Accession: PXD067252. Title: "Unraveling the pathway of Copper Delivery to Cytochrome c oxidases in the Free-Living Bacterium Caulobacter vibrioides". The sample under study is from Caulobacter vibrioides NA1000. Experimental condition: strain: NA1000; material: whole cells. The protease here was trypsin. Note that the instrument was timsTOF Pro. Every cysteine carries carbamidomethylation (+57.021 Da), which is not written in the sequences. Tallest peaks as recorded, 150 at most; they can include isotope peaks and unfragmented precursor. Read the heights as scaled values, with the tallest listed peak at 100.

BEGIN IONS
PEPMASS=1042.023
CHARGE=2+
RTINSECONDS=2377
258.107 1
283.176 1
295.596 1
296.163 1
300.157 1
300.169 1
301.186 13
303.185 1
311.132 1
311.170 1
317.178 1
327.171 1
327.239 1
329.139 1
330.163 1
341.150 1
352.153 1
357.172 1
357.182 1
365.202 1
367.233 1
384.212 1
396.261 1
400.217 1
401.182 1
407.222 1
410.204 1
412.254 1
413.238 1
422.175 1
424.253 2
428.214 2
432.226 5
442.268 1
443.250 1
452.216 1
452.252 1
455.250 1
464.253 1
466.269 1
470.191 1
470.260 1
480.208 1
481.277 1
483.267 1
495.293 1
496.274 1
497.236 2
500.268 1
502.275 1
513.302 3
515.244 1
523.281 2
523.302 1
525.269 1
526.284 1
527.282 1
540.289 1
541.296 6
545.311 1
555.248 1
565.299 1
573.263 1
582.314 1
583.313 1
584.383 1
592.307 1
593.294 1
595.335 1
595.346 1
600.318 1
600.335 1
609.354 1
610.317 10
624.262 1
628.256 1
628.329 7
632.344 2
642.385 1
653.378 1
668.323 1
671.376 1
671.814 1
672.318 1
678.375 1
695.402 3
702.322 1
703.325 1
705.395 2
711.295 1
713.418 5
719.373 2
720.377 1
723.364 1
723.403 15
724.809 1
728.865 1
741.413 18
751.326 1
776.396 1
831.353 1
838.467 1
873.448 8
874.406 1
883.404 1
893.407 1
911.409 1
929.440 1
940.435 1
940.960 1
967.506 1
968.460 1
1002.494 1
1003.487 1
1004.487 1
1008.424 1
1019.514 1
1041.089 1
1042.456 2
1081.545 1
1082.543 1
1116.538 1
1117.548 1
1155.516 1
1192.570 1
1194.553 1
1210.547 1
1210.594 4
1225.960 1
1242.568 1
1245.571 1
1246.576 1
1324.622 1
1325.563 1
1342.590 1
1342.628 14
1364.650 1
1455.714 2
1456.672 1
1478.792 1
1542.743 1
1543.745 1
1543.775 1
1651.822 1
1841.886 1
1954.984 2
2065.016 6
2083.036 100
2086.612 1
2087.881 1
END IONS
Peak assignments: y3 at 301.186, y4 at 432.226, y5 at 545.311, y6 at 632.344, y7 at 719.373, y8 at 776.396, y9 at 873.448, y10 at 1002.494, y11 at 1116.538, y12 at 1245.571, y13 at 1342.628, y13++ at 671.814, y14 at 1455.714, y15 at 1542.743, y18 at 1841.886, y19 at 1954.984, b5 at 428.214, b6 at 541.296, b7 at 628.329, b8 at 741.413, b9 at 838.467, b10 at 967.506, b11 at 1081.545, b12 at 1210.594, b17 at 1651.822, y3-H2O at 283.176, y13-H2O at 1324.622, b5-H2O at 410.204, b6-H2O at 523.281, b7-H2O at 610.317, b8-H2O at 723.403, b12-H2O at 1192.570, a5 at 400.217, a6 at 513.302, a7 at 600.335, a8 at 713.418, p at 2083.036, internal-LGE at 300.157, internal-ELS at 330.163, internal-LGEL at 413.238, internal-ELSL at 443.250, internal-PENE at 470.191, internal-PENEPG at 624.262, y13++ M+1 at 672.318, y7 M+1 at 720.377, b11 M+1 at 1082.543, y11 M+1 at 1117.548, y12 M+1 at 1246.576, y15 M+1 at 1543.745
Putative IDs: {"AGLGELSLPENEPGSSIMPGK": 0.99}
Molecular formula: C89H147N23O32S
Protein match: Fumarate hydratase class II (fumC, Q9A6I5)
Organism: Caulobacter vibrioides
Residues the ladder does not order: A1-G2, G4-E5, P19-K21